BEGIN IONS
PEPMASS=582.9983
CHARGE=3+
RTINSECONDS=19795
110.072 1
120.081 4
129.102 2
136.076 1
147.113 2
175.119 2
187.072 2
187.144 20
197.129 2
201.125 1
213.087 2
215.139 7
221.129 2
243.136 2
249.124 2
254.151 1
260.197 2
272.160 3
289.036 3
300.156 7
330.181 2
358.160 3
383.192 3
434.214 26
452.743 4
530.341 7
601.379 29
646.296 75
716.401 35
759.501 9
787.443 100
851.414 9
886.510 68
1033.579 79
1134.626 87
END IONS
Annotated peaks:
| m/z | ion |
|---|---|
| 120.081 | Imm-F |
| 175.119 | y1 |
| 187.072 | internal GE |
| 187.144 | a2 |
| 197.129 | b2-H2O |
| 201.125 | internal VT |
| 215.139 | b2 |
| 221.129 | internal TF-CO |
| 243.136 | internal EI |
| 249.124 | internal TF |
| 254.151 | b3-H2O |
| 272.160 | b3 |
| 300.156 | internal LGE |
| 383.192 | b4-H2O |
| 530.341 | y4 |
| 601.379 | y5 |
| 716.401 | y6 |
| 787.443 | y7 |
| 886.510 | y8 |
| 1033.579 | y9 |
| 1134.626 | y10 |
Peptide: TLGEIVTFVADAVK[Carbamidomethyl]AR - likely
Neutral mass: 1745.973 Da

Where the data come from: The study covers Homo sapiens and Toxoplasma gondii RH. Sample details: strain: RH AP2XII-1 mAID / AP2XI-2 mAID; material: infected human foreskin fibroblast cells; genotype: AP2XII-1 and AP2XI-2 conditional double knockdown (auxin-inducible degron); treatment: indole-3-acetic acid (AP2 depletion); time: 48 h; medium: DMEM with 10% fetal bovine serum. The protease here was trypsin. MS instrument: Q Exactive HF.